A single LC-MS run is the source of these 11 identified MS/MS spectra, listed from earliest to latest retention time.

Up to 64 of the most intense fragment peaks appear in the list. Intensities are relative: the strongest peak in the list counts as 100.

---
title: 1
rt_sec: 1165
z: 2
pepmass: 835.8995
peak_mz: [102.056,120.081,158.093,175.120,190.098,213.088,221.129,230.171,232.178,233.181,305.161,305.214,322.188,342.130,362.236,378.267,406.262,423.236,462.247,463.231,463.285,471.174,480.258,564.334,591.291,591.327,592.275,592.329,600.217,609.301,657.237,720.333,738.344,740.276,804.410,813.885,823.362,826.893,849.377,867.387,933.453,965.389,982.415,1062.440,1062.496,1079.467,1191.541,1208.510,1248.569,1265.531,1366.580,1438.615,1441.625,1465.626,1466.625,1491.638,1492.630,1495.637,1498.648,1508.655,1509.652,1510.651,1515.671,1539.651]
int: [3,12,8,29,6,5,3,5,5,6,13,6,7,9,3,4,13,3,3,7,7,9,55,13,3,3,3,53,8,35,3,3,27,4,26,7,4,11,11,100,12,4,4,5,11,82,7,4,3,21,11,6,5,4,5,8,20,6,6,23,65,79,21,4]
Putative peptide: [TMTpro]-TGEPDEEEGTFR (near certain, 99%)
Error: +5.3 ppm; Intensity explained: 68%; Backbone bonds with an ion: 11 of 11; From protein: Phospholemman (Fxyd1, Q9Z239)
Ions assigned:
ion	m/z
y7	867.387
y9	1079.467
y4	480.258
b3	592.329
y5	609.301
y1	175.120
y6	738.344
b5	804.410
y11	1265.531
b1	406.262
a3	564.334
y2-NH3	305.161
b6	933.453
immonium F	120.081
parent-H2O^2	826.893
b7	1062.496
y7-H2O	849.377
internal EPDE	471.174
internal EPD	342.130
internal PDEEE	600.217
y1-NH3	158.093
b8	1191.541
y2	322.188
y4-NH3	463.231
b2	463.285
cleaved tag	305.214
internal PD	213.088
y9-NH3	1062.440
y8-NH3	965.389
y8	982.415
y10	1208.510
a1	378.267
immonium E	102.056
y5-NH3	592.275
y5-H2O	591.291
y6-H2O	720.333
y3	423.236
y4-H2O	462.247
internal PDEEEG	657.237
b9	1248.569

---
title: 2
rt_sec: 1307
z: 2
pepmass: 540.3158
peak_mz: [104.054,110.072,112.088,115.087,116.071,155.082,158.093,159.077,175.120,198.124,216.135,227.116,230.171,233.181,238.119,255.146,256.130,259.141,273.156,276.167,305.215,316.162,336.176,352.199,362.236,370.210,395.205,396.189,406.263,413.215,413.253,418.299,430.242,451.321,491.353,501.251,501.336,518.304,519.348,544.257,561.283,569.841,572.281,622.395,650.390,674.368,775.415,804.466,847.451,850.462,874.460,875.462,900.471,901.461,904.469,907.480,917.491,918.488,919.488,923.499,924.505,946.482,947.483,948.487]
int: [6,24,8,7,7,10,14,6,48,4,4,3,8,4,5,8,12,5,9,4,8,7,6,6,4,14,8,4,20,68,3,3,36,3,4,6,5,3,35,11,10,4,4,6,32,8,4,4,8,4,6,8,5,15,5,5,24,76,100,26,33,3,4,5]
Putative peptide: [TMTpro]-TIMPGTR (very likely, 95%)
Error: +3.8 ppm; Intensity explained: 42%; Backbone bonds with an ion: 5 of 6; From protein: Four and a half LIM domains protein 2 (Fhl2, O70433)
Ions assigned:
ion	m/z
y4-NH3	413.215
y1	175.120
y4	430.242
b2	519.348
b3	650.390
b1	406.263
y1-NH3	158.093
internal PGT	256.130
y5-NH3	544.257
y5	561.283
immonium R-NH3	112.088
y6	674.368
cleaved tag	305.215
y3-NH3	316.162
immonium M	104.054
a3	622.395
b2-H2O	501.336
y2-NH3	259.141
internal PGT-H2O	238.119
a2	491.353
y2	276.167
b5	804.466

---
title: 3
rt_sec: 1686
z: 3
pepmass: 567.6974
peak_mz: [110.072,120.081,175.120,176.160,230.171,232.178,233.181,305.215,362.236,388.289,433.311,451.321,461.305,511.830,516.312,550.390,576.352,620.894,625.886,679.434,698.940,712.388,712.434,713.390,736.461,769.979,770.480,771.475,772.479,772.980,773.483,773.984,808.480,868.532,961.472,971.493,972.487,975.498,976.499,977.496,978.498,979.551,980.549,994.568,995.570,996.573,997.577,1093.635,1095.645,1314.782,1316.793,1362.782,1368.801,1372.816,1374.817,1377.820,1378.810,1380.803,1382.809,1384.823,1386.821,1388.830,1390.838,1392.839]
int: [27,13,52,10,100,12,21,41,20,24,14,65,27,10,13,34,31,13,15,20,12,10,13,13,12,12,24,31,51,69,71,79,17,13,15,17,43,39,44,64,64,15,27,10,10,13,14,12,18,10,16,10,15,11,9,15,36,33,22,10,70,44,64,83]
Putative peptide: [TMTpro]-GVK[TMTpro]EEVK[TMTpro] (very likely, 90%)
Error: +2.9 ppm; Intensity explained: 17%; Backbone bonds with an ion: 6 of 6; From protein: Histone deacetylase 1 (Hdac1, O09106)
Ions assigned:
ion	m/z
y1	451.321
cleaved tag	305.215
y2	550.390
b5^2	576.352
b2	461.305
b1	362.236
y3	679.434
y4	808.480
b6^2	625.886
a2	433.311
y5^2	620.894
b4^2	511.830

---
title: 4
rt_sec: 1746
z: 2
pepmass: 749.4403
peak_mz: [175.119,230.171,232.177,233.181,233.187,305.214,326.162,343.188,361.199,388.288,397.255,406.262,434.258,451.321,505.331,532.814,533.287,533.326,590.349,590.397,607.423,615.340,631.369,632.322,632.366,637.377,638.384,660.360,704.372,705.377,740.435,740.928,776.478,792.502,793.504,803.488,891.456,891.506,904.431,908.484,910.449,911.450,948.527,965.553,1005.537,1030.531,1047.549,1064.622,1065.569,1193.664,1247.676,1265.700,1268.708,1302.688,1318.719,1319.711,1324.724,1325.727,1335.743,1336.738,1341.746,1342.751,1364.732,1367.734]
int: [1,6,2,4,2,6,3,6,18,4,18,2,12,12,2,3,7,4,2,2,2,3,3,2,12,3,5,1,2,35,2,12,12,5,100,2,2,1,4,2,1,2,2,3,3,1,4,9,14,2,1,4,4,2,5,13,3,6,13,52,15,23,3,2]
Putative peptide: [TMTpro]-EVGDWRK[TMTpro] (near certain, 99%)
Error: +4.3 ppm; Intensity explained: 46%; Backbone bonds with an ion: 6 of 6
Ions assigned:
ion	m/z
y3	793.504
b4	705.377
b1	434.258
y1	451.321
parent-NH3^2	740.928
y3-NH3	776.478
y6	1064.622
internal WR	343.188
cleaved tag	305.214
b2	533.326
b6	1047.549
y5	965.553
y6^2	532.814
a1	406.262
y2	607.423
b3	590.349
y5-NH3	948.527
b5	891.456
y2-NH3	590.397
a2	505.331
parent-H2O^2	740.435
y4-NH3	891.506
b6-NH3	1030.531

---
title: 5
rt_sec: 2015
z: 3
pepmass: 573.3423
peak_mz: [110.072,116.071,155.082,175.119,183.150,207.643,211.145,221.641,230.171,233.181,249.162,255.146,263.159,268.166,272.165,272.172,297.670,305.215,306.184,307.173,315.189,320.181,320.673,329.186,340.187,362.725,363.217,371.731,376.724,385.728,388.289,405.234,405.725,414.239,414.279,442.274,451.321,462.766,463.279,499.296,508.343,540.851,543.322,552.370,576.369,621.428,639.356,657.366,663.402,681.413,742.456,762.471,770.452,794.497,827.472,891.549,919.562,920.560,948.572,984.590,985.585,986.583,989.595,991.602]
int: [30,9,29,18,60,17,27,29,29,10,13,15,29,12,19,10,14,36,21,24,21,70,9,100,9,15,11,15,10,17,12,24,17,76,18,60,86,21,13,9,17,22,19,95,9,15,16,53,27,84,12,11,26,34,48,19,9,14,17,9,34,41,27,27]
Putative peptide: [TMTpro]-HTNLGPLETK[TMTpro] (near certain, 99%)
Error: +1.8 ppm; Intensity explained: 71%; Backbone bonds with an ion: 9 of 9; From protein: Complement component C8 alpha chain (C8a, Q8K182)
Ions assigned:
ion	m/z
b3^2	329.186
y2	552.370
y1	451.321
y3	681.413
b5^2	414.239
b3-H2O^2	320.181
internal PL-CO	183.150
b1	442.274
b3	657.366
b5	827.472
cleaved tag	305.215
y4	794.497
immonium H	110.072
internal GP	155.082
b2-H2O^2	263.159
b1^2	221.641
internal PL	211.145
y3-H2O	663.402
b4	770.452
b5-H2O^2	405.234
b6^2	462.766
b2^2	272.165
y5	891.549
b2	543.322
a1	414.279
b4^2	385.728
b5-NH3^2	405.725
y6	948.572
b3-H2O	639.356
internal LGP	268.166
a4	742.456
b4-H2O^2	376.724
b3-NH3^2	320.673
internal PLE	340.187

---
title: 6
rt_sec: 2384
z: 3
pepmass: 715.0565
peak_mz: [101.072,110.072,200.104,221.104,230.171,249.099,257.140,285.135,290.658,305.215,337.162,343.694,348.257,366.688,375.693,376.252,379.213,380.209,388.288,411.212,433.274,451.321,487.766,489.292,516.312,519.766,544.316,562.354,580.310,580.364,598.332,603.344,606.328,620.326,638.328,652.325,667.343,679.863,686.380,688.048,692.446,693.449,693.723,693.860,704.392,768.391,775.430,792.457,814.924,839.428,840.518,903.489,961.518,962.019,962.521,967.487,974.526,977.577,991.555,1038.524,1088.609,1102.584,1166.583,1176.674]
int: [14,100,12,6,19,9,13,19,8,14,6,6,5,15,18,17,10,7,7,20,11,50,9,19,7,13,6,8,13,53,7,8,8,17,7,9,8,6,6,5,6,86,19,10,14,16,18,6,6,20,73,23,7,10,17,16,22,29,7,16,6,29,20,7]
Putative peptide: [TMTpro]-AGM[Oxidation]STAQAQHFLEK[TMTpro] (near certain, 99%)
Error: +4.1 ppm; Intensity explained: 75%; Backbone bonds with an ion: 13 of 13; From protein: Glutathione S-transferase kappa 1 (Gstk1, Q9DCM2)
Ions assigned:
ion	m/z
immonium H	110.072
y3	693.449
y4	840.518
y2	580.364
y1	451.321
b9-CH4SO	1102.584
y5	977.577
b7-CH4SO	903.489
b8-CH4SO	974.526
b9	1166.583
b6	839.428
internal HF	285.135
parent-CH4SO^3	693.723
y5^2	489.292
b6-CH4SO	775.430
b1	376.252
b7	967.487
b5	768.391
b8	1038.524
b5-CH4SO	704.392
immonium Q	101.072
cleaved tag	305.215
internal HF-CO	257.140
b3	580.310
internal AQ	200.104
b2	433.274
b10^2	652.325
y2-H2O	562.354
b4-CH4SO	603.344
b4	667.343
b3-CH4SO	516.312
y7	1176.674
y6-NH3	1088.609
y6-H2O^2	544.316
internal AQH	337.162
a1	348.257

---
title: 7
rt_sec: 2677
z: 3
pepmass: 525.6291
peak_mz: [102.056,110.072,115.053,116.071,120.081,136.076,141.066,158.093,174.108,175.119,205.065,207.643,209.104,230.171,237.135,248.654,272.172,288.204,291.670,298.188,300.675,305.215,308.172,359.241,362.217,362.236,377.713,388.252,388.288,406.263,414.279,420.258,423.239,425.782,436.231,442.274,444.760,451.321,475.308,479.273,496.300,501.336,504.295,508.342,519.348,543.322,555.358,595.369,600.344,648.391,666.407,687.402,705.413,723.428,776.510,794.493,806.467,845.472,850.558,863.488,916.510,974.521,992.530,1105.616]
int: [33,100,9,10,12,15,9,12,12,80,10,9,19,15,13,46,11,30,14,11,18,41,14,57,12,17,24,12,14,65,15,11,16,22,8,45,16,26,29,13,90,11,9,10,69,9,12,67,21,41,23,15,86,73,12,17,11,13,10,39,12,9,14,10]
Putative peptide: [TMTpro]-TLEGM[Oxidation]GAVHALR (near certain, 99%)
Error: +5.3 ppm; Intensity explained: 70%; Backbone bonds with an ion: 11 of 11; From protein: Titin (Ttn, A2ASS6)
Ions assigned:
ion	m/z
immonium H	110.072
y4	496.300
b4	705.413
y1	175.119
y7	723.428
b2	519.348
y5	595.369
b1	406.263
y3	359.241
y4^2	248.654
b3	648.391
cleaved tag	305.215
y9-CH4SO	863.488
immonium E	102.056
y2	288.204
y6	666.407
internal HA	209.104
b4-H2O	687.402
y10-CH4SO	992.530
internal AVH	308.172
b6-CH4SO	845.472
y4-NH3	479.273
internal VH	237.135
b7-CH4SO	916.510
y1-NH3	158.093
y7^2	362.217
b2-H2O	501.336
y8-CH4SO	806.467
y5^2	298.188
y11-CH4SO	1105.616
internal GM[Oxidation]	205.065
parent-CH4SO^3	504.295

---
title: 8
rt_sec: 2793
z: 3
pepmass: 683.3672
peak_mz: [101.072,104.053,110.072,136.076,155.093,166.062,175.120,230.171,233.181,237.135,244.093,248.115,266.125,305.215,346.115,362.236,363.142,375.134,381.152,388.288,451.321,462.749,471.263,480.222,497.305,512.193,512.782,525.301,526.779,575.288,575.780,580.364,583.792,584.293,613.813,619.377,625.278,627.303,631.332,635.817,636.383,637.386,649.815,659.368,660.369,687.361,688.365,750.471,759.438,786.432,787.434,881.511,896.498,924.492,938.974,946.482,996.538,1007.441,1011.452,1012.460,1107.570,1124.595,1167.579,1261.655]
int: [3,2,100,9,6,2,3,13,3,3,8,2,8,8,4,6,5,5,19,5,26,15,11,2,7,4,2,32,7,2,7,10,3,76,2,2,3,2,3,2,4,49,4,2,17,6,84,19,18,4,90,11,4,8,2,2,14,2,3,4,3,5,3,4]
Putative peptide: [TMTpro]-GYYVHQDMLGEK[TMTpro] (near certain, 99%)
Error: +5.1 ppm; Intensity explained: 88%; Backbone bonds with an ion: 11 of 11; From protein: Protein arginine methyltransferase NDUFAF7, mitochondrial (Ndufaf7, Q9CWG8)
Ions assigned:
ion	m/z
immonium H	110.072
b4	787.434
b3	688.365
b7^2	584.293
y3	637.386
b2	525.301
y1	451.321
internal HQD	381.152
y4	750.471
a4	759.438
a3	660.369
b5^2	462.749
y6	996.538
y5	881.511
y2	580.364
immonium Y	136.076
internal HQ	266.125
cleaved tag	305.215
internal QD	244.093
b5	924.492
b7-NH3^2	575.780
b6^2	526.779
a2	497.305
b1	362.236
y7	1124.595
internal QDM	375.134
a5	896.498
internal HQDM	512.193
y8	1261.655
b8^2	649.815
y8^2	631.332
immonium Q	101.072
y7-NH3	1107.570
internal VH	237.135
b7	1167.579
internal VHQD	480.222
y3-H2O	619.377
immonium M	104.053
b7-H2O^2	575.288

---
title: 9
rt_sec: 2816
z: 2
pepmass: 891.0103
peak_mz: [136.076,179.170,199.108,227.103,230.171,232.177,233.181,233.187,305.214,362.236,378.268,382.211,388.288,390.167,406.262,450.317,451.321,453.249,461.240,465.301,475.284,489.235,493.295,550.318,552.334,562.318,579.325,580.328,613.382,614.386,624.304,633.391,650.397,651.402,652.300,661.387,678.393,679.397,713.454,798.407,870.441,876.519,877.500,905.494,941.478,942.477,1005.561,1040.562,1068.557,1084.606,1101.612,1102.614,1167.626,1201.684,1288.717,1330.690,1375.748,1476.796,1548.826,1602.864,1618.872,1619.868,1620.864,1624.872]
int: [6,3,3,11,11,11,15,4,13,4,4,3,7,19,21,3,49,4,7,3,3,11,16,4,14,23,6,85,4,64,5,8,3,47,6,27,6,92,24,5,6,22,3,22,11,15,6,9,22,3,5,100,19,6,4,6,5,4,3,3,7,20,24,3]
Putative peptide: [TMTpro]-TSSVPEYVYK[TMTpro] (near certain, 99%)
Error: +8.8 ppm; Intensity explained: 78%; Backbone bonds with an ion: 9 of 9; From protein: Plakophilin-2 (Pkp2, Q9CQ73)
Ions assigned:
ion	m/z
y6	1102.614
b4	679.397
b3	580.328
y2	614.386
y1	451.321
a4	651.402
b4-H2O	661.387
y3	713.454
b3-H2O	562.318
b6	905.494
y4	876.519
b7	1068.557
b1	406.262
internal PEY	390.167
b8	1167.626
b2	493.295
a3	552.334
cleaved tag	305.214
internal PE	227.103
internal VPEY	489.235
a7	1040.562
immonium Y	136.076
y5	1005.561
y7	1201.684
b9	1330.690
internal PEYVY	652.300
y9	1375.748
a1	378.268
y8	1288.717
internal PE-CO	199.108
b2-H2O	475.284
y6-H2O	1084.606
a6	877.500
a2	465.301

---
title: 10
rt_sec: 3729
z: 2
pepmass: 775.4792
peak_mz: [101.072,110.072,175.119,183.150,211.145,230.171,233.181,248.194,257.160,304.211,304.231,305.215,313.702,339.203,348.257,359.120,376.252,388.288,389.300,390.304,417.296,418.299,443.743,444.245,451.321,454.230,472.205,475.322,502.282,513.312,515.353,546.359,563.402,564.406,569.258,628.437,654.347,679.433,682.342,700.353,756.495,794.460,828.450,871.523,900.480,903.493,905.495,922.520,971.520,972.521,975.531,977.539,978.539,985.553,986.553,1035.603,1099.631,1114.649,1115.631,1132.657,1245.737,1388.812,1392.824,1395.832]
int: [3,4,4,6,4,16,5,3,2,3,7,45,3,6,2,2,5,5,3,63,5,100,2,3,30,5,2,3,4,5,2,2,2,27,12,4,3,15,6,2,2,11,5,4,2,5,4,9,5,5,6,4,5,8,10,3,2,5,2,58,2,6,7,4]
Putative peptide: [TMTpro]-IPLQDDLK[TMTpro] (near certain, 99%)
Error: +4.3 ppm; Intensity explained: 74%; Backbone bonds with an ion: 7 of 7; From protein: Complement component C9 (C9, P06683)
Ions assigned:
ion	m/z
b1	418.299
a1	390.304
y7	1132.657
cleaved tag	305.215
y1	451.321
y2	564.406
y3	679.433
internal PLQDD	569.258
y4	794.460
b6	986.553
y5	922.520
internal PL-CO	183.150
internal PLQ	339.203
internal PLQDDL	682.342
internal PLQD	454.230
y7-H2O	1114.649
b3	628.437
internal PL	211.145
b5	871.523
y5-NH3	905.495
y6	1035.603
immonium Q	101.072
b7	1099.631
internal QDD	359.120
b2	515.353
internal LQDD	472.205
b4	756.495
y7-NH3	1115.631

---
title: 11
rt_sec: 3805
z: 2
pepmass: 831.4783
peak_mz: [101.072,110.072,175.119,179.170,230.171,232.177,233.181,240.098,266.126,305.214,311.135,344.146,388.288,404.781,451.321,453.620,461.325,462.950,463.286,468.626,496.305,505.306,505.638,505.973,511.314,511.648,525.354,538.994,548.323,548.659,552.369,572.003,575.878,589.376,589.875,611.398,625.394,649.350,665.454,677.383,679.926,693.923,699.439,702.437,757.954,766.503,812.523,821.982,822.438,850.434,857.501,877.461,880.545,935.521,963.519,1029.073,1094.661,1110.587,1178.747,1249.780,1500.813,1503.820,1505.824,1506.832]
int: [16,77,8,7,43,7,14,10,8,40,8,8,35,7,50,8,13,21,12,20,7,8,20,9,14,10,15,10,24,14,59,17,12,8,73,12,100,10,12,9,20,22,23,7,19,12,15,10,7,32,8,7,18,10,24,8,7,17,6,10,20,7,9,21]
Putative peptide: [Acetyl]-MDEK[TMTpro]LFTK[TMTpro] (very likely, 95%)
Error: +3.9 ppm; Intensity explained: 23%; Backbone bonds with an ion: 4 of 7; From protein: Serine/threonine-protein phosphatase 2A catalytic subunit alpha isoform (Ppp2ca, P63330)
Ions assigned:
ion	m/z
y2	552.369
y1	451.321
cleaved tag	305.214
b4	850.434
b5	963.519
y3	699.439
b6	1110.587
y4	812.523
a5	935.521
a4	822.438

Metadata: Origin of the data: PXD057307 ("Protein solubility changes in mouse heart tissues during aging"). Organism(s): Mus musculus. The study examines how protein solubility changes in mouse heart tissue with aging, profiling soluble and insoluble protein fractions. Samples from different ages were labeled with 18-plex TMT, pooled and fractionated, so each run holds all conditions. The sample: material: heart tissue; fraction: 40. Digestion protease: trypsin. Run on Q Exactive HF, fragmented with HCD.